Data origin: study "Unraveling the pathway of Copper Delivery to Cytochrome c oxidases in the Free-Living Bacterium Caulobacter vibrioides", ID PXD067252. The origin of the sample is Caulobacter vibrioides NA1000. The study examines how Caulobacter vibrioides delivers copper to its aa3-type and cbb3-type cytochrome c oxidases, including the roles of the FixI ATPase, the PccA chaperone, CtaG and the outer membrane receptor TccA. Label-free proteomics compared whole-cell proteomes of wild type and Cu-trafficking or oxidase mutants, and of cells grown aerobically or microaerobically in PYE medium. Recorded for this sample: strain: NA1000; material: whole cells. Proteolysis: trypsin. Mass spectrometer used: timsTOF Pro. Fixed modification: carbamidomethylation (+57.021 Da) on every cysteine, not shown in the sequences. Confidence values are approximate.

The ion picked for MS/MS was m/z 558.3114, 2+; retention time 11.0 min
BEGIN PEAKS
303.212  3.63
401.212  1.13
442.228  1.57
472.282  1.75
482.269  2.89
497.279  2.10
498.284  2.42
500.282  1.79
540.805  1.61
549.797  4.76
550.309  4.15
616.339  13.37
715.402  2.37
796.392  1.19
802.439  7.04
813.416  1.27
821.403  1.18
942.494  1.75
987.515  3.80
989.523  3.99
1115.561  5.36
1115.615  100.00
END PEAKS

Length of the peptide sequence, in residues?
Residues: 11.

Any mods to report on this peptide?
No, none.

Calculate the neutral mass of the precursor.
1114.608 Da. Working: subtract the proton mass 1.00728 from the m/z, then multiply by 2.

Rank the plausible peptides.
KGGASVPSEKR
ID confidence: near certain, 99%

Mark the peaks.
303.212 y2, 401.212 b5, 442.228 internal-PSEK, 472.282 a6, 482.269 b6-H2O, 500.282 b6, 549.797 precursor-NH3++, 616.339 y5, 715.402 y6, 802.439 y7, 813.416 b9, 987.515 y10, 1115.615 precursor